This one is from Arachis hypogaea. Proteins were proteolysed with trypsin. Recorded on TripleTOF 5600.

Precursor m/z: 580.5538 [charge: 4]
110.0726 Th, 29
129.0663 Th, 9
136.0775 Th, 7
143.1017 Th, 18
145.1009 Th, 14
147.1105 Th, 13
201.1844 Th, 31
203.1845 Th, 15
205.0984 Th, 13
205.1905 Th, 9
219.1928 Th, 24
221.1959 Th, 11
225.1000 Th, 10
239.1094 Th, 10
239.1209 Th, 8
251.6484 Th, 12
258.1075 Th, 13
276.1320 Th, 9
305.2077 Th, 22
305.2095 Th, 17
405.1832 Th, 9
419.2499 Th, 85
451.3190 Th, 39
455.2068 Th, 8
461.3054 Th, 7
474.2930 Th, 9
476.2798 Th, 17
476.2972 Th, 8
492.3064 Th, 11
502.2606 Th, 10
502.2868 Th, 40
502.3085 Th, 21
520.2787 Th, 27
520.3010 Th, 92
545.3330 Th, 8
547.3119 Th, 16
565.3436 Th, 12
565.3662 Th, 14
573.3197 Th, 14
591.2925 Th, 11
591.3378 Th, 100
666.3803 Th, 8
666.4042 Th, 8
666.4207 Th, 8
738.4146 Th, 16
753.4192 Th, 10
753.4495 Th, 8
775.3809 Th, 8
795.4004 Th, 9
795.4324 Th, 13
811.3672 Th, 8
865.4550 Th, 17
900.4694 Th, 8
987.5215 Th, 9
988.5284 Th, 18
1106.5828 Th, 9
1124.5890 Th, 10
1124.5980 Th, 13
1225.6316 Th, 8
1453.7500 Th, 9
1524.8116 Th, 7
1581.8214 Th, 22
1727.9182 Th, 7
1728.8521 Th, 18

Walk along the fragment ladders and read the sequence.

Since the precursor at m/z 580.5538 has charge 4+, its neutral mass is 2318.186 Da.

y series, read from the C-terminus, beginning at water plus a proton (19.018):
y1 451.3190: +432.3012 = K(+304.21)
y2 565.3662: +114.0472 = N
y3 666.4042: +101.0380 = T
y4 753.4495: +87.0453 = S
y 1124.5980: +371.1485 = a stretch of undetermined residues
y 1225.6316: +101.0336 = T
y 1453.7500: +228.1184 = tentatively D + L/I, or E + V, order unknown
y 1581.8214: +128.0714 = tentatively Q, or A + G, order unknown
Last y ion to whole peptide (MH+): 737.37 = a stretch of undetermined residues

b series, read from the N-terminus, beginning at a proton (1.007):
b1 419.2499: +418.2426 = N with the terminal +304.21
b2 520.3010: +101.0511 = T
b3 591.3378: +71.0368 = A
b4 738.4146: +147.0768 = F
b5 795.4324: +57.0178 = G

The complement of y 1453.7500 lies 71.02 from b 795.4324: A

Together the steps give (itraq8)-NTAFGA[228.1184]T[371.1485]STNK(itraq8), with each open stretch written as its mass.

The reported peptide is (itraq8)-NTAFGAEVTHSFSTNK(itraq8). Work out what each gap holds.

Gap 228.1184 -> EV (228.111)
Gap 371.1485 -> HSF (371.159)
Total: 2318.212 Da calculated, 2318.186 Da from the precursor.

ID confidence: secure, 99%
Peak identities:
451.3190,y1
565.3662,y2
666.4042,y3
753.4495,y4
1124.5980,y7
1225.6316,y8
1453.7500,y10
1524.8116,y11
1581.8214,y12
1728.8521,y13
900.4694,y14(2+)
419.2499,b1
520.3010,b2
591.3378,b3
738.4146,b4
795.4324,b5
1106.5828,y7-H2O
502.2868,b2-H2O
573.3197,b3-H2O
775.3809,b12-NH3(2+)
492.3064,a2
129.0663,internal-GA
205.0984,internal-FG
225.1000,internal-HS
258.1075,internal-GAE
276.1320,internal-AFG
110.0726,imm(H)